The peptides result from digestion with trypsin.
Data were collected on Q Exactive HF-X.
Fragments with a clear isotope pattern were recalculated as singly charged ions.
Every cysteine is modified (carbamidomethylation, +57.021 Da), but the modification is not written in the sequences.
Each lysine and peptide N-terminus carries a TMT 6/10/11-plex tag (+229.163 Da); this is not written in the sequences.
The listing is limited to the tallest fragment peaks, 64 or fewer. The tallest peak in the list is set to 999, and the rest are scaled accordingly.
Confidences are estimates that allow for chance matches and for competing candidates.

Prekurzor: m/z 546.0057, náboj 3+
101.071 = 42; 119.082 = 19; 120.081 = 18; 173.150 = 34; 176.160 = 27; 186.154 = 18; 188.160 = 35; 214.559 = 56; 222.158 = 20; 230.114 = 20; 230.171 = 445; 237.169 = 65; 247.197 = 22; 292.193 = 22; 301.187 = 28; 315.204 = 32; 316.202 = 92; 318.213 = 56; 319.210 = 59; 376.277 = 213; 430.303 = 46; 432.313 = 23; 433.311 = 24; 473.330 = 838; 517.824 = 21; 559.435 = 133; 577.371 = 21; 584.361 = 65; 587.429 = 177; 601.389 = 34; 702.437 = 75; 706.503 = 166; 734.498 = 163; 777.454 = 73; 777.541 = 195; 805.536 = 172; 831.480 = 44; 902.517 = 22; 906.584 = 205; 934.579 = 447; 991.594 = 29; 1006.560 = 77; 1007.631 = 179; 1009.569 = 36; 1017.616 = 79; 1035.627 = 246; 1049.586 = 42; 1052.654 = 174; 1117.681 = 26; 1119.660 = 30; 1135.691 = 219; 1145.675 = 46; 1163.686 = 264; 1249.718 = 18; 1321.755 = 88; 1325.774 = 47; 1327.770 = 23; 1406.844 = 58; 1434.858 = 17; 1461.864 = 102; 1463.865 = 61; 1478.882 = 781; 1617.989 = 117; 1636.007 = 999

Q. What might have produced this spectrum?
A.
- KFAETQPK, near certain

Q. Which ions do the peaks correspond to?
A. 376.277 y1; 473.330 y2; 237.169 y2++; 601.389 y3; 702.437 y4; 831.480 y5; 902.517 y6; 1049.586 y7; 587.429 b1; 734.498 b2; 805.536 b3; 934.579 b4; 1035.627 b5; 1163.686 b6; 584.361 y3-NH3; 1017.616 b5-H2O; 1145.675 b6-H2O; 559.435 a1; 706.503 a2; 777.541 a3; 906.584 a4; 1007.631 a5; 1135.691 a6; 1636.007 p; 230.114 TQ internal; 101.071 Imm-Q; 120.081 Imm-F; 230.171 intact tag

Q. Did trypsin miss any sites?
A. Yes, 1: after K1.

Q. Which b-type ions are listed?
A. b1, b2, b3, b4, b5 and b6.

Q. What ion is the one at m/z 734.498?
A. What appears at m/z 734.498 is b2, namely the first 2 residues (KF), charge 1+.

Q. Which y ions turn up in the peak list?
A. y1, y2, y3, y4, y5, y6 and y7.